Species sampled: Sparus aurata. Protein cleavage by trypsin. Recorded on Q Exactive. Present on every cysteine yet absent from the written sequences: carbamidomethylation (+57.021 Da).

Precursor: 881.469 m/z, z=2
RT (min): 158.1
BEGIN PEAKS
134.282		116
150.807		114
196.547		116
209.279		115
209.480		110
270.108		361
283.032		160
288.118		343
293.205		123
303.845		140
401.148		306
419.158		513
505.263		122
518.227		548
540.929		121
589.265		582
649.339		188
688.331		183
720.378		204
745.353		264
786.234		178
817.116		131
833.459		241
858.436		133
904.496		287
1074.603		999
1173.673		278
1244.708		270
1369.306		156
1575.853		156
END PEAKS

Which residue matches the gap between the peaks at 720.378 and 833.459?
The distance between the peaks is 113.081, which fits the residue mass of leucine or isoleucine (L/I), 113.084.

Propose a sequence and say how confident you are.
(+42.01)-ASSMVAVGLALAAAGFAGR
Chance of being right: 0.99

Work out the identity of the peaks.
b3-18 (270.108), b3 (288.118), b4-18 (401.148), b4 (419.158), b5 (518.227), b6 (589.265), y7 (649.339), b7 (688.331), y8 (720.378), b8 (745.353), y9 (833.459), b9 (858.436), y10 (904.496), y12 (1074.603), y13 (1173.673), y14 (1244.708)

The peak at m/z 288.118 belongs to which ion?
m/z 288.118 is due to b3, that is, the first 3 residues (ASS), charge 1+.